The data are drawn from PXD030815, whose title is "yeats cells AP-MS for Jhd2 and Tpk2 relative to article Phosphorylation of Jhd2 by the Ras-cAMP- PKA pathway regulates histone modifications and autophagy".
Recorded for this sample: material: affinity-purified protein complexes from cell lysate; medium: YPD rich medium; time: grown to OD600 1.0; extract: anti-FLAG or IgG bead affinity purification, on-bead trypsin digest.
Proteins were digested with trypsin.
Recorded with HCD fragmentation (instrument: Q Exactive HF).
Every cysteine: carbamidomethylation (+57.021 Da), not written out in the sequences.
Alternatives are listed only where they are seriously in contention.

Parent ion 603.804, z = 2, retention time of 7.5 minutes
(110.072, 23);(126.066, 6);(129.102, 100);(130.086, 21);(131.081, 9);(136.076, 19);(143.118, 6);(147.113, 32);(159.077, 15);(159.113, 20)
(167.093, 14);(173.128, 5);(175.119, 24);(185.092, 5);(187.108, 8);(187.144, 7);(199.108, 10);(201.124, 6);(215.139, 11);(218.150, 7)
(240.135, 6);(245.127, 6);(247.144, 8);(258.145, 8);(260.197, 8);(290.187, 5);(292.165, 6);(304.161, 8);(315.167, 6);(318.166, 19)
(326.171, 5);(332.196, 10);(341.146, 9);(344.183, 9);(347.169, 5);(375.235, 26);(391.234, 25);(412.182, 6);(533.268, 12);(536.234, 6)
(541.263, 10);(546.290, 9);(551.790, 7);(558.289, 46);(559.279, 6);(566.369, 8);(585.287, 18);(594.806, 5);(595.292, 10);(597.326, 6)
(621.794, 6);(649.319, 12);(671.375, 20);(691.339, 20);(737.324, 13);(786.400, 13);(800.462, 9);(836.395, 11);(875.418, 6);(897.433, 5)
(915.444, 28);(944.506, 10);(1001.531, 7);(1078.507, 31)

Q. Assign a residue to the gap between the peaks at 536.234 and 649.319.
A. A gap of 113.085 fits leucine or isoleucine (L/I), residue mass 113.084.

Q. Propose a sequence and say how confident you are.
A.
1) KYEDLPENAK (99%)

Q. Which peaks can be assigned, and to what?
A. y1 (147.113), y2 (218.150), y3 (332.196), y5 (558.289), y6 (671.375), y7 (786.400), y8 (915.444), y9 (1078.507), b2 (292.165), b4 (536.234), b5 (649.319), b7 (875.418), y1-H2O (129.102), y1-NH3 (130.086), y2-NH3 (201.124), y3-NH3 (315.167), y5-NH3 (541.263), y8-H2O (897.433), p-H2O^2+ (594.806), p-NH3^2+ (595.292), int. DLP (326.171), int. PEN (341.146), int. PENA (412.182), immonium Y (136.076)

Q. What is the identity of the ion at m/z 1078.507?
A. m/z 1078.507, ion y9, the last 9 residues (YEDLPENAK), charge 1+.

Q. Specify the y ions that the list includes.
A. y1, y2, y3, y5, y6, y7, y8 and y9.

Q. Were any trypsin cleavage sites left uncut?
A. Number missed: 1, directly after K1.

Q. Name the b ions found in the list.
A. b2, b4, b5 and b7.